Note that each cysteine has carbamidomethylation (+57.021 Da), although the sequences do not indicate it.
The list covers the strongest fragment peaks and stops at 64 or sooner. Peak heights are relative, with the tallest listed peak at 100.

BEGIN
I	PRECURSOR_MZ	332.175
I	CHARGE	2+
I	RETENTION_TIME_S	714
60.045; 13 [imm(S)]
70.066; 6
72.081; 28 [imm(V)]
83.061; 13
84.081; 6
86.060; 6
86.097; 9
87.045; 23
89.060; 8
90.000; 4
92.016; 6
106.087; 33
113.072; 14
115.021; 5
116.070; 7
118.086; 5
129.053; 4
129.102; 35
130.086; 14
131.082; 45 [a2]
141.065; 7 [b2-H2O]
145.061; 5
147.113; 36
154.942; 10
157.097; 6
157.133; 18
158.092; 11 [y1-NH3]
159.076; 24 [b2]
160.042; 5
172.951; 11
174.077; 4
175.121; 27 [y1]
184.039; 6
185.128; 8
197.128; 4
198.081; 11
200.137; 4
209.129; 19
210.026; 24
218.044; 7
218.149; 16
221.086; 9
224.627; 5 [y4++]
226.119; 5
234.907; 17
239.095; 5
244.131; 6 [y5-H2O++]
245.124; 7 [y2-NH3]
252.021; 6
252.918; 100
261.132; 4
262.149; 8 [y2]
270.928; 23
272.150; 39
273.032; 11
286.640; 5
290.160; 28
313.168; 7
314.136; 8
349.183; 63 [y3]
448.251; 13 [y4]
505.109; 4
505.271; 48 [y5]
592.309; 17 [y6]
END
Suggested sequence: ASGVSSR, secure, 99%
Mods: none
Chemical formula: C25H46N10O11
Theoretical neutral mass: 662.3348 Da
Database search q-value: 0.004
Peptide ends: one end was not made by the enzyme
Residues whose order the peaks leave open: none

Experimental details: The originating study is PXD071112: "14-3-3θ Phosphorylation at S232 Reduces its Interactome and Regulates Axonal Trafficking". The sample was sourced from Mus musculus. Experimental condition: material: cerebral cortex; genotype: Cre control; sex: male; time: 3 months of age; extract: anti-14-3-3θ immunoprecipitation. The proteins had been digested by trypsin. Data were collected with HCD fragmentation on LTQ Orbitrap Velos.